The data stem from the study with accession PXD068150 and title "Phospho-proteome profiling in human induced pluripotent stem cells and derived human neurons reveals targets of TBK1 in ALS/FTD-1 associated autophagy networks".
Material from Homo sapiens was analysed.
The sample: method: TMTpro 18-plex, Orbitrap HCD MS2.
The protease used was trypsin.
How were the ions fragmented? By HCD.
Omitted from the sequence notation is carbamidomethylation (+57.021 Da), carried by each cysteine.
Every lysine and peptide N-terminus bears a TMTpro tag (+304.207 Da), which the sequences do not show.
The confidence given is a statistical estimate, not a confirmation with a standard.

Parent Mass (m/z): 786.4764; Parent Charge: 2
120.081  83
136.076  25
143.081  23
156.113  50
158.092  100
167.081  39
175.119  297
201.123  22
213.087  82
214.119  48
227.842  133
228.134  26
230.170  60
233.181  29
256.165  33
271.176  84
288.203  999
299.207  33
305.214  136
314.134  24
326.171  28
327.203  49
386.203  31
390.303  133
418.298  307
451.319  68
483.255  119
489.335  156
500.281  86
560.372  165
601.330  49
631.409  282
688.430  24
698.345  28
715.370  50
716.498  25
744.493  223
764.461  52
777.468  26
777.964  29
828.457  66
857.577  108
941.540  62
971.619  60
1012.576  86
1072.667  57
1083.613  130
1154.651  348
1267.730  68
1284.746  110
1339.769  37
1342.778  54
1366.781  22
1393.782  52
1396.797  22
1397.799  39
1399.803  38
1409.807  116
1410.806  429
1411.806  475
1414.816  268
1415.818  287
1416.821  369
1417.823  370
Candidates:
1) IAAAILNTPDLR (very high, 99%)
PTMs: only the fixed ones; Molecular formula: C64[13C]7H123N17[15N]2O20; Precursor error: +1.0 ppm; Bond coverage: 10 of 11; Taxon: Homo sapiens; Stretches of unproven order: P9-D10
Marked peaks:
  175.119 y_1
  288.203 y_2
  500.281 y_4
  601.330 y_5
  715.370 y_6
  828.457 y_7
  941.540 y_8
  1012.576 y_9
  1083.613 y_10
  1154.651 y_11
  418.298 b_1
  489.335 b_2
  560.372 b_3
  631.409 b_4
  744.493 b_5
  857.577 b_6
  971.619 b_7
  1072.667 b_8
  1284.746 b_10
  158.092 y_1-17
  271.176 y_2-17
  386.203 y_3-17
  483.255 y_4-17
  698.345 y_6-17
  1267.730 b_10-17
  390.303 a_1
  716.498 a_5
  777.468 p-18^2
  777.964 p-17^2
  143.081 int. AA
  213.087 int. PD
  214.119 int. AAA
  228.134 int. LN
  256.165 int. AAI
  314.134 int. TPD
  326.171 int. PDL
  327.203 int. AAAI
  305.214 whole tag